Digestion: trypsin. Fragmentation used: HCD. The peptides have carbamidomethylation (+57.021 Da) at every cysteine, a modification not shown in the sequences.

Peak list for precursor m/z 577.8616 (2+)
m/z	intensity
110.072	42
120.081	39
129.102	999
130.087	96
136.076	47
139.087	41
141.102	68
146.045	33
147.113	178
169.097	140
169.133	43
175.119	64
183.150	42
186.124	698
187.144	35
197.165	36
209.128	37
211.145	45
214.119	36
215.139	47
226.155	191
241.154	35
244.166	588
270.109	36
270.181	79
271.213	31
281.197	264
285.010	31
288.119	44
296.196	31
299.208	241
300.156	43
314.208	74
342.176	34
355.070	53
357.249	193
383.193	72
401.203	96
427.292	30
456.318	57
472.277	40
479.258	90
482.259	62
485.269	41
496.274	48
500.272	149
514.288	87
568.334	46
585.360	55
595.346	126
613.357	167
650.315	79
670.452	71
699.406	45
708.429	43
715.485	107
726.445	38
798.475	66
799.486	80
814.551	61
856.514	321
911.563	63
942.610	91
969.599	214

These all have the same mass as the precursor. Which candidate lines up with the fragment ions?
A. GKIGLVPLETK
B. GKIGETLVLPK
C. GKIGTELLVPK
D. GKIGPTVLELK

Select B (GKIGETLVLPK).

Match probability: 99%
Explained peaks: 129.102 = y1-H2O | 130.087 = y1-NH3 | 147.113 = y1 | 169.097 = b2-NH3 | 183.150 = internal-LP-CO | 186.124 = b2 | 187.144 = internal-TL-CO | 211.145 = internal-LP | 215.139 = internal-TL | 226.155 = y2-H2O | 244.166 = y2 | 270.109 = internal-GET-H2O | 271.213 = a3 | 281.197 = b3-H2O | 288.119 = internal-GET | 296.196 = internal-TLV-H2O | 299.208 = b3 | 300.156 = internal-IGE | 314.208 = internal-TLV | 357.249 = y3 | 401.203 = internal-IGET | 427.292 = internal-TLVL | 456.318 = y4 | 485.269 = b5 | 670.452 = y6 | 699.406 = b7 | 798.475 = b8 | 799.486 = y7 | 856.514 = y8 | 911.563 = b9 | 969.599 = y9